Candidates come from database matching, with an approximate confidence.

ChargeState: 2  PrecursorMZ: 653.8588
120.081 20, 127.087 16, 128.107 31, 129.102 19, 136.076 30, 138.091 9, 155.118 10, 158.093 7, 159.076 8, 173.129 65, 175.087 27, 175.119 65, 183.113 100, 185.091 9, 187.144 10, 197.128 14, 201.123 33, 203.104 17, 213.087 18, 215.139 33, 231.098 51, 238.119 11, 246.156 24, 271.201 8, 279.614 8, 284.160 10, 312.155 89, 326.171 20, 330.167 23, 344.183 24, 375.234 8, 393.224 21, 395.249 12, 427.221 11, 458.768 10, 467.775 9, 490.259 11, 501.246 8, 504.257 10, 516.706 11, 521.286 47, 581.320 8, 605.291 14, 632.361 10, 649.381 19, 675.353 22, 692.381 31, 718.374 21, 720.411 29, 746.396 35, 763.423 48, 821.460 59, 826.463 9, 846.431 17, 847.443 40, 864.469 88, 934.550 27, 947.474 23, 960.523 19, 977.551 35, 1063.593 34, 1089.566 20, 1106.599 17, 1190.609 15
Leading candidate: VTELTAK(+43.01)QFAR (90%)
Modified residues: carbamylation on K7
Molecular formula: C57H95N17O18
Theoretical neutral mass: 1305.7041 Da
Cleavages seen: 9 of 10
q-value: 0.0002
Organism: Salpingoeca rosetta
Residues whose order the peaks leave open: V1-T2
What each peak is:
120.081 20 <imm(F)>, 127.087 16 <unassigned>, 128.107 31 <unassigned>, 129.102 19 <unassigned>, 136.076 30 <unassigned>, 138.091 9 <unassigned>, 155.118 10 <unassigned>, 158.093 7 <y1-NH3>, 159.076 8 <unassigned>, 173.129 65 <a2>, 175.087 27 <unassigned>, 175.119 65 <y1>, 183.113 100 <b2-H2O>, 185.091 9 <unassigned>, 187.144 10 <internal LT-CO>, 197.128 14 <internal LT-H2O>, 201.123 33 <b2>, 203.104 17 <internal TE-CO>, 213.087 18 <internal TE-H2O>, 215.139 33 <internal LT>, 231.098 51 <internal TE>, 238.119 11 <unassigned>, 246.156 24 <y2>, 271.201 8 <unassigned>, 279.614 8 <unassigned>, 284.160 10 <unassigned>, 312.155 89 <b3-H2O>, 326.171 20 <internal TEL-H2O>, 330.167 23 <b3>, 344.183 24 <internal TEL>, 375.234 8 <unassigned>, 393.224 21 <y3>, 395.249 12 <unassigned>, 427.221 11 <unassigned>, 458.768 10 <unassigned>, 467.775 9 <unassigned>, 490.259 11 <unassigned>, 501.246 8 <unassigned>, 504.257 10 <y4-NH3>, 516.706 11 <unassigned>, 521.286 47 <y4>, 581.320 8 <unassigned>, 605.291 14 <unassigned>, 632.361 10 <unassigned>, 649.381 19 <unassigned>, 675.353 22 <y5-NH3>, 692.381 31 <y5>, 718.374 21 <unassigned>, 720.411 29 <unassigned>, 746.396 35 <y6-NH3>, 763.423 48 <y6>, 821.460 59 <unassigned>, 826.463 9 <unassigned>, 846.431 17 <unassigned>, 847.443 40 <y7-NH3>, 864.469 88 <y7>, 934.550 27 <unassigned>, 947.474 23 <unassigned>, 960.523 19 <y8-NH3>, 977.551 35 <y8>, 1063.593 34 <unassigned>, 1089.566 20 <y9-NH3>, 1106.599 17 <y9>, 1190.609 15 <y10-NH3>

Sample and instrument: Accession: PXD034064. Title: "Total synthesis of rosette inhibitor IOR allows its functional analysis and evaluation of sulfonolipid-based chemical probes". The study examines the function and protein binding partners of the bacterial sulfonolipid IOR-1A, an inhibitor of rosette formation in the choanoflagellate Salpingoeca rosetta. Synthetic photoaffinity IOR probes were applied to live cells or lysates of S. rosetta and of the bacteria Algoriphagus machipongonensis and Echinicola pacifica. After UV crosslinking, probe-bound proteins were enriched and identified by chemical proteomics. Photoaffinity probe (7.5 µM) labelling with UV crosslinking, then click chemistry to biotin-TAMRA. Streptavidin enrichment with on-bead trypsin/Lys-C digestion, or in-gel digestion. Nano-LC on a 50 cm C18 column, DDA on Q Exactive Plus/HF. The digesting enzyme was trypsin.